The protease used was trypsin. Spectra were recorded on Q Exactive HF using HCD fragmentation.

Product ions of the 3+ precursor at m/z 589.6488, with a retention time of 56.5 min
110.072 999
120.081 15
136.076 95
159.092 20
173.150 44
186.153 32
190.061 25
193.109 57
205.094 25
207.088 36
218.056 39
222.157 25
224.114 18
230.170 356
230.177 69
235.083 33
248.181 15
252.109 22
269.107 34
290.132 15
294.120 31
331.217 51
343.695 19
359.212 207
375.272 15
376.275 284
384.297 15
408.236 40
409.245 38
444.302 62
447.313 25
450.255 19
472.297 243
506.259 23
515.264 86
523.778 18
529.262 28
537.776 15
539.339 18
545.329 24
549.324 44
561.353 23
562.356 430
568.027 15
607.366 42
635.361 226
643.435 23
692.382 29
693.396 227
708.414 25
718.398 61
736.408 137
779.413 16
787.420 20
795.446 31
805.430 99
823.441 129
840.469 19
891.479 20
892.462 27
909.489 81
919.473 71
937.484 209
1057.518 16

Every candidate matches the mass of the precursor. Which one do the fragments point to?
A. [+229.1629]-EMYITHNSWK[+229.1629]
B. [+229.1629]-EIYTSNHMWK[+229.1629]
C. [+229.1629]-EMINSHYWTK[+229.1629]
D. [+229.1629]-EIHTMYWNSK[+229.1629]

Select B ([+229.1629]-EIYTSNHMWK[+229.1629]). Matched b and y ions: 3 for A, 10 for B, 2 for C and 5 for D.

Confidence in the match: 99%
Peak annotations: imm H at 110.07, imm Y at 136.08, imm W at 159.09, internal-NH-CO at 224.11, tag ion at 230.17, internal-NH at 252.11, internal-HM at 269.11, a1 at 331.22, b1 at 359.21, y1 at 376.28, a2 at 444.30, b2 at 472.30, b7-NH3²⁺ at 529.26, b7²⁺ at 537.78, y2-NH3 at 545.33, y2 at 562.36, a3 at 607.37, b3 at 635.36, y3 at 693.40, a4 at 708.41, b4-H2O at 718.40, b4 at 736.41, a5 at 795.45, b5-H2O at 805.43, b5 at 823.44, a6 at 909.49, b6-H2O at 919.47, b6 at 937.48, b7-NH3 at 1057.52